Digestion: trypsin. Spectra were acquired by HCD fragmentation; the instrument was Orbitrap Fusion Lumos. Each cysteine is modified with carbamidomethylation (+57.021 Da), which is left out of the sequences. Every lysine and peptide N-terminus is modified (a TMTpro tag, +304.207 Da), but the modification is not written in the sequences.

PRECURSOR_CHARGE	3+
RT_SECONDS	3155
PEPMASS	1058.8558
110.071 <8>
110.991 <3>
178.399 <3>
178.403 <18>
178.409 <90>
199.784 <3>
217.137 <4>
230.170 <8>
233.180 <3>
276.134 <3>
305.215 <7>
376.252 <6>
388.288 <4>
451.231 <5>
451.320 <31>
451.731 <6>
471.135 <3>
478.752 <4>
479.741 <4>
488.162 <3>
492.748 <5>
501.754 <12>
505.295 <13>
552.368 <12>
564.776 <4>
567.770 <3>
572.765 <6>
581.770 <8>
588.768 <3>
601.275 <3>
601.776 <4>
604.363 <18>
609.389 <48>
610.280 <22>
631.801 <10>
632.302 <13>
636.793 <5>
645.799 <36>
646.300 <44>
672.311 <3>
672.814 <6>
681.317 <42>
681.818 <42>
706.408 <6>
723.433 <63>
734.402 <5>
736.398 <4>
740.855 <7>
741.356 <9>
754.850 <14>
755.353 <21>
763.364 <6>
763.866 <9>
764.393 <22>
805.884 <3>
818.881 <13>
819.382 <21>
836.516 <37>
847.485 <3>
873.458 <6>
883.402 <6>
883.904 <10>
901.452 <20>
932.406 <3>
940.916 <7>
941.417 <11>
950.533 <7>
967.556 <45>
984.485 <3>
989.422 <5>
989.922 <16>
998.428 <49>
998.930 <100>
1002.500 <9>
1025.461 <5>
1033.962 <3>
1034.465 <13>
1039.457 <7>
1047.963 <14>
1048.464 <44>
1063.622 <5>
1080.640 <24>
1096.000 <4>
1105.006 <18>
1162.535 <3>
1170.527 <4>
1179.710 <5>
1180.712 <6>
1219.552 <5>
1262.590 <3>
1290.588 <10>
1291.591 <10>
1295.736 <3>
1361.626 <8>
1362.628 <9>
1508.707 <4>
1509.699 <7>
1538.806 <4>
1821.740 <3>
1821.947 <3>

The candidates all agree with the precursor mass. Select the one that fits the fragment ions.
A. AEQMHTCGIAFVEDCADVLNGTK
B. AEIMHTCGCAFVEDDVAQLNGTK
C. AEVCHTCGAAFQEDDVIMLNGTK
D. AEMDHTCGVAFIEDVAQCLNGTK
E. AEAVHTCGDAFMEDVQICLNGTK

Answer: C

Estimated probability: 99%
Ion assignments:
imm(H)	110.071
internal FQ	276.134
tag ion	305.215
b1	376.252
b5²⁺	451.231
y1	451.320
b5²⁺+i	451.731
internal QEDD	488.162
b6-H2O²⁺	492.748
b6²⁺	501.754
b2	505.295
y2	552.368
b7-H2O²⁺	572.765
b7²⁺	581.770
b8-H2O²⁺	601.275
b8-H2O²⁺+i	601.776
b3	604.363
y3	609.389
b8²⁺	610.280
b9-H2O²⁺	636.793
b9²⁺	645.799
b9²⁺+i	646.300
b10-H2O²⁺	672.311
b10²⁺	681.317
b10²⁺+i	681.818
y4-NH3	706.408
y4	723.433
a4	736.398
b11²⁺	754.850
b11²⁺+i	755.353
b4	764.393
b12²⁺	818.881
b12²⁺+i	819.382
y5	836.516
a5	873.458
b13²⁺	883.402
b13²⁺+i	883.904
b5	901.452
b14-NH3²⁺	932.406
b14²⁺	940.916
b14²⁺+i	941.417
y6-NH3	950.533
y6	967.556
b6-H2O	984.485
b15-H2O²⁺	989.422
b15-NH3²⁺	989.922
b15²⁺	998.428
b15²⁺+i	998.930
b6	1002.500
b16-NH3²⁺	1039.457
b16²⁺	1047.963
y7-NH3	1063.622
y7	1080.640
b17-NH3²⁺	1096.000
b7	1162.535
y8	1179.710
y8+i	1180.712
b8	1219.552
a9	1262.590
b9	1290.588
b9+i	1291.591
b10	1361.626
b22²⁺	1362.628
b11	1508.707
y11	1538.806